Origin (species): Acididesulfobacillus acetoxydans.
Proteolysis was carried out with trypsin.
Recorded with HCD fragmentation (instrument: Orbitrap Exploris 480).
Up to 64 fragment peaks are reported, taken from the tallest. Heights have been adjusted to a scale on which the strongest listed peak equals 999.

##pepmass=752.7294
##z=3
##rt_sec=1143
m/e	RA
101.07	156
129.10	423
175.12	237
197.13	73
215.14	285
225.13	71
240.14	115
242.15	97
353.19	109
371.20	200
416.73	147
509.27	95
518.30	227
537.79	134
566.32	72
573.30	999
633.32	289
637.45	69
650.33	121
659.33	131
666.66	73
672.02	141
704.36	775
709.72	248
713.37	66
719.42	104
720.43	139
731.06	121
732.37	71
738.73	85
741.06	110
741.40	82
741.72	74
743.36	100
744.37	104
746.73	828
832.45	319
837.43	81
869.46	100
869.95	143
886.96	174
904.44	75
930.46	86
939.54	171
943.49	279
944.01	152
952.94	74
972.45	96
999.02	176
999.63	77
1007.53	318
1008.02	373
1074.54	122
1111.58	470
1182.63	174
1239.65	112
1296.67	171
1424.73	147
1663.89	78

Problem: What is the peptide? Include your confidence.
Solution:
1) ELQIVRAEGDAGGQKADETLR (0.99)

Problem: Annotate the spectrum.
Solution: 175.12 = y1; 518.30 = y4; 633.32 = y5; 704.36 = y6; 832.45 = y7; 416.73 = y7²⁺; 509.27 = y9²⁺; 1074.54 = y10; 537.79 = y10²⁺; 573.30 = y11²⁺; 659.33 = y13²⁺; 837.43 = y16²⁺; 886.96 = y17²⁺; 943.49 = y18²⁺; 1007.53 = y19²⁺; 672.02 = y19³⁺; 709.72 = y20³⁺; 371.20 = b3; 939.54 = b8; 1111.58 = b10; 1182.63 = b11; 1239.65 = b12; 1296.67 = b13; 1424.73 = b14; 869.95 = b17²⁺; 650.33 = y13-H2O²⁺; 999.02 = y19-NH3²⁺; 225.13 = b2-H2O; 353.19 = b3-H2O; 566.32 = b5-NH3; 215.14 = a2; 746.73 = p-H2O³⁺; 242.15 = int LQ; 101.07 = immonium Q